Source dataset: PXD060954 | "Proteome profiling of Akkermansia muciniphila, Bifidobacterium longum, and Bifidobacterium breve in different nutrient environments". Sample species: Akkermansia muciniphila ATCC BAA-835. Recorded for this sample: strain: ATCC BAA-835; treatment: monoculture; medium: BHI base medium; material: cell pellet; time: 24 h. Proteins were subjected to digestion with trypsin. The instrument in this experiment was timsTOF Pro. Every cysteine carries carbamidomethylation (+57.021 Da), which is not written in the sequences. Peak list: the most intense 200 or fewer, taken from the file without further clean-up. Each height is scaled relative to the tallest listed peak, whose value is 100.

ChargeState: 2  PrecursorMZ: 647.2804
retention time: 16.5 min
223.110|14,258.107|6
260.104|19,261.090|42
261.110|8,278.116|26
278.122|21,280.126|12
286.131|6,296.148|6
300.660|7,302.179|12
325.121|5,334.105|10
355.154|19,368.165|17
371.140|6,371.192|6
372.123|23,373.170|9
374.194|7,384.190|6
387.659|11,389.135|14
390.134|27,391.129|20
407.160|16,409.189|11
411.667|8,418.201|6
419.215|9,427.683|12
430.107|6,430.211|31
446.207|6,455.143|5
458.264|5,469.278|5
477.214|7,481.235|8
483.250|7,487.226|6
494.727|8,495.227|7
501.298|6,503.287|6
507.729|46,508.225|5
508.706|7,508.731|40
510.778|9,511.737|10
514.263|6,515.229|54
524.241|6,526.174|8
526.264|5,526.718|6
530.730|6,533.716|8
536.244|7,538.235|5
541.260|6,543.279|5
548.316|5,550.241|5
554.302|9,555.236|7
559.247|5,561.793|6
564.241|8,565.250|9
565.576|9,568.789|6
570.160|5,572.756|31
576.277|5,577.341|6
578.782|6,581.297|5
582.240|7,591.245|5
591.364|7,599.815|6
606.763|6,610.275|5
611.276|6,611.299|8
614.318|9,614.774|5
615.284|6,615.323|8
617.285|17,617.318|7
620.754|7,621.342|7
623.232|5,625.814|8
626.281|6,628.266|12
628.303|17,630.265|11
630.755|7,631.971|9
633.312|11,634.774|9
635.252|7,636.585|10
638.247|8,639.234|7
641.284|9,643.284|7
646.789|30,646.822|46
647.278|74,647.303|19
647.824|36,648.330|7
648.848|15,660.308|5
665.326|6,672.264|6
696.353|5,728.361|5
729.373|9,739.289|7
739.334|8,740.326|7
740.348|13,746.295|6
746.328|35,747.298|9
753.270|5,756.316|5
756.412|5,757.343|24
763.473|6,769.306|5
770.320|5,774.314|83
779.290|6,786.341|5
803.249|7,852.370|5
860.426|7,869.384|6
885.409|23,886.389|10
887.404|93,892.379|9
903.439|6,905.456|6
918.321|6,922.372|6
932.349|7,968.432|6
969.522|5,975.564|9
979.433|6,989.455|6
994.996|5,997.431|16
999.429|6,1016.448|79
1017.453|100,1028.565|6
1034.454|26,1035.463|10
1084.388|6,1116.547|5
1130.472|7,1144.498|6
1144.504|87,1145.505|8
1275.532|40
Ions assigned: 278.116 (y2 +QM), 407.160 (y3 +E), 786.341 (y6 +HEI), 1034.454 (y8 +FT), 260.104 (b2 +MQ), 774.314 (b6), 387.659 (b6(2+)), 887.404 (b7 +I), 1016.448 (b8 +E), 1144.504 (b9 +Q), 572.756 (b9(2+)), 261.090 (y2-17), 390.134 (y3-17), 769.306 (y6-17), 756.316 (b6-18), 869.384 (b7-18), 999.429 (b8-17), 564.241 (b9-17(2+)), 746.328 (a6), 647.278 (parent(2+)), 258.107 (int. EQ), 371.192 (int. IEQ), 481.235 (int. THEI), 261.110 (b2 13C), 1017.453 (b8 13C), 1035.463 (y8 13C), 1145.505 (b9 13C)
Top candidate: MQFTHEIEQM
Estimated confidence: fairly confident
Monoisotopic mass: 1292.5529 Da | Mass error: -5.2 ppm | Matched intensity: 36% | Cleavages seen: 6 of 9 | Protein's organism: Akkermansia muciniphila | Precursor neutral mass: 1292.546 Da | Peptide ends: one end was not made by the enzyme